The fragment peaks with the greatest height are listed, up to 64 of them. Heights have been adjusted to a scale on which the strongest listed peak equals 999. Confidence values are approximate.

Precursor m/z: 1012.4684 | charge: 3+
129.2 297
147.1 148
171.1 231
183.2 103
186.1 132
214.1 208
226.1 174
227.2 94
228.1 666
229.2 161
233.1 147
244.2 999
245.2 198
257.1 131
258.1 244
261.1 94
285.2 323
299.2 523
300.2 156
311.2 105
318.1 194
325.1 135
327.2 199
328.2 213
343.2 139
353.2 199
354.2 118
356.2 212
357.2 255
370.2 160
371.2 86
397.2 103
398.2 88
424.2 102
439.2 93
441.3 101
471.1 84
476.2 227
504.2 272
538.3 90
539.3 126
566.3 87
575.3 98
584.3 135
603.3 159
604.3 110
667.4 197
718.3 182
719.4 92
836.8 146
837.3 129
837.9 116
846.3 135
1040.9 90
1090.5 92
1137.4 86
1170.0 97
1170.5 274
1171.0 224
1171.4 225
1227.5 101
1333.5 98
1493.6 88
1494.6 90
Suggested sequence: IGGVAADLPYGWVDKC(cam)EDFC(cam)DYFLPK [confident]
Precursor mass error: -1.6 ppm
Explained intensity: 44%
Bonds covered: 12 of 25
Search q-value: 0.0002
Protein: NAD(P)H-quinone oxidoreductase subunit H (ndhH, Q10VG2)
Protein positions: 161-186
Neutral mass: 3034.383 Da
Fragment matches: 129.2 is y1-H2O, 147.1 is y1, 171.1 is b2, 226.1 is y2-H2O, 228.1 is b3, 244.2 is y2, 299.2 is a4, 327.2 is b4, 357.2 is y3, 370.2 is a5, 441.3 is a6, 504.2 is y4, 566.3 is b7-H2O, 584.3 is b7, 667.4 is y5, 1170.5 is y18++, 1333.5 is y10, 1493.6 is y11, 1494.6 is y11 iso1

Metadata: organism=Trichodesmium erythraeum IMS101. Conditions of this sample: strain: IMS101. Peptides were generated by digestion with trypsin. Mass spectrometer used: Orbitrap Fusion. Fragment m/z values are accurate only to about 0.5.